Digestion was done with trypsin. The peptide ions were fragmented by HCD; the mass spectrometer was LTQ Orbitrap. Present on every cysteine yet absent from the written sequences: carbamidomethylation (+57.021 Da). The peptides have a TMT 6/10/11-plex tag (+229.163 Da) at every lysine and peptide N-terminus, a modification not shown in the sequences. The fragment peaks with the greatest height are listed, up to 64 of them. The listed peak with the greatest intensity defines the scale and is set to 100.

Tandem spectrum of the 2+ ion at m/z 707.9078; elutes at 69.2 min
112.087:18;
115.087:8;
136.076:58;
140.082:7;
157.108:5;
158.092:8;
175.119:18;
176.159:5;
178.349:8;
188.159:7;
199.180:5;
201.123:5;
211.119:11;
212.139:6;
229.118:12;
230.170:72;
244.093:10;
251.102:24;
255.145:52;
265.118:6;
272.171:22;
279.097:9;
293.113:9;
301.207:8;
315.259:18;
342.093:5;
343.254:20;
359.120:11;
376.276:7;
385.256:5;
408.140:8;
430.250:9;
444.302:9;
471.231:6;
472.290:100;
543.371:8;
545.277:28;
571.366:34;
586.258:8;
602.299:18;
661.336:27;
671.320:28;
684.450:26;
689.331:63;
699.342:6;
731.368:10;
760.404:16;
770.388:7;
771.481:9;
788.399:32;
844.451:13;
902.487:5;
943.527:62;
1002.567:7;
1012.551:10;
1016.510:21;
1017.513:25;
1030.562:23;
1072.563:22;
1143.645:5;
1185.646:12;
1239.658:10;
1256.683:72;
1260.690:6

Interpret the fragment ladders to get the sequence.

At charge 2+, a precursor m/z of 707.9078 gives a neutral mass of 1413.801 Da.

With water plus a proton (19.018) as the starting point, the y ladder from the C-terminus reads:
y1 175.119: +156.101 = R
y2 272.171: +97.052 = P
y3 385.256: +113.085 = L/I
y(n) 731.368: +346.112 = a gap consistent with C(+57.02) + W
y(n) 844.451: +113.083 = L/I
y(n) 1072.563: +228.112 = a gap consistent with D + L/I, or E + V, or M + P
Going from the last y ion to the whole peptide (MH+): 342.25 = L/I with the terminal +229.16

b series (read from the N-terminus; start 1.007, a proton):
b1 343.254: +342.247 = L/I with the terminal +229.16
b3 571.366: +228.112 = a gap consistent with D + L/I, or E + V, or M + P
b4 684.450: +113.084 = L/I
b5 771.481: +87.031 = S
b7 943.527: +172.046 = a gap consistent with D + G
b8 1030.562: +87.035 = S
b9 1143.645: +113.083 = L/I
What is left from the last b ion to MH+ less water: 253.15 = a gap consistent with P + R

Combined: L<gap 228.112>LS<gap 172.046>SLPR. These steps give only the mass of each gap. L is written for L/I.

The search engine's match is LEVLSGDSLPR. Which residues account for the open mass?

The gap of 228.112 is EV, calculated 228.111.
The gap of 172.046 is GD, calculated 172.048.
The peptide's calculated mass is 1413.803 Da.

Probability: 99%
Peak identities: 112.087 -> imm. R-NH3, 157.108 -> y1-H2O, 158.092 -> y1-NH3, 175.119 -> y1, 230.170 -> cleaved tag, 255.145 -> y2-NH3, 272.171 -> y2, 315.259 -> a1, 343.254 -> b1, 385.256 -> y3, 444.302 -> a2, 543.371 -> a3, 571.366 -> b3, 684.450 -> b4, 731.368 -> y7, 771.481 -> b5, 844.451 -> y8, 943.527 -> b7, 1002.567 -> a8, 1012.551 -> b8-H2O, 1030.562 -> b8, 1072.563 -> y10, 1143.645 -> b9